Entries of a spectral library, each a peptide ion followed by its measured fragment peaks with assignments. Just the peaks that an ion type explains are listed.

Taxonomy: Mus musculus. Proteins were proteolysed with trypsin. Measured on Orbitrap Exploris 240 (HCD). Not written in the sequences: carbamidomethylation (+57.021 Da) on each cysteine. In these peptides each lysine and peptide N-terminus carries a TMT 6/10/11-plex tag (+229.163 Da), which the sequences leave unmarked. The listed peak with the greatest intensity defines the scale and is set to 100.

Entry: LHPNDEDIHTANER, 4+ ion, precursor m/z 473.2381
mz[110.071] = 58 [imm. H];
mz[112.087] = 7 [imm. R-17];
mz[157.108] = 3 [y1-18];
mz[158.092] = 8 [y1-17];
mz[175.119] = 44 [y1];
mz[230.170] = 100 [intact tag];
mz[245.127] = 3 [y4(2+)];
mz[315.258] = 8 [a1];
mz[343.254] = 14 [b1];
mz[355.172] = 5 [y6-18(2+)];
mz[364.177] = 4 [y6(2+)];
mz[452.322] = 4 [a2];
mz[480.313] = 13 [b2];
mz[489.242] = 6 [y4];
mz[525.757] = 8 [b7(2+)];
mz[571.199] = 3 [int(PNDED)];
mz[590.288] = 16 [y5];
mz[709.341] = 4 [y6-18];
mz[727.346] = 6 [y6]
Estimated probability: 99%